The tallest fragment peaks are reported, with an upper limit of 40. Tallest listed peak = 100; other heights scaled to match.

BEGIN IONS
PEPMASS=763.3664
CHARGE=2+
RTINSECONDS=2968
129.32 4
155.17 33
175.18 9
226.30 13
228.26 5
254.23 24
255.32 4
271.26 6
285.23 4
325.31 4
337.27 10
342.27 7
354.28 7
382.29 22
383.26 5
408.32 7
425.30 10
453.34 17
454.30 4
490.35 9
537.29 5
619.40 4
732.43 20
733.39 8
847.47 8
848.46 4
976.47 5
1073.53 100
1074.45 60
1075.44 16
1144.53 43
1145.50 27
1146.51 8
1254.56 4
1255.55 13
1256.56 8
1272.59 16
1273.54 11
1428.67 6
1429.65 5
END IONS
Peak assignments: 155.17 (b2); 175.18 (y1); 226.30 (a3); 254.23 (b3); 354.28 (a4); 382.29 (b4); 383.26 (b4 iso1); 425.30 (a5); 453.34 (b5); 454.30 (b5 iso1); 490.35 (y3); 537.29 (y8^2); 619.40 (y4); 732.43 (y5); 733.39 (y5 iso1); 847.47 (y6); 848.46 (y6 iso1); 976.47 (y7); 1073.53 (y8); 1074.45 (y8 iso1); 1144.53 (y9); 1145.50 (y9 iso1); 1254.56 (y10-18); 1255.55 (y10-17); 1256.56 (y10-17 iso1); 1272.59 (y10); 1273.54 (y10 iso1); 1428.67 (y12); 1429.65 (y12 iso1)
Assignment: PGVQAPEDLEWER
ID confidence: very high
Alternatives: -
Calculated mass: 1524.7209 Da; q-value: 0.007; Protein match: Secretogranin-1 (CHGB, P05060); Precursor neutral mass: 1524.718 Da; Peptide ends: one end was not made by the enzyme

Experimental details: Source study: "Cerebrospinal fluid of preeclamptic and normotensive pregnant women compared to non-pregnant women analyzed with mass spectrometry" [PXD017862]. This one is from Homo sapiens. The peptides result from digestion with trypsin. These spectra were measured on Orbitrap Fusion Lumos. Fragments were measured at unit resolution, so match them within 0.5 m/z.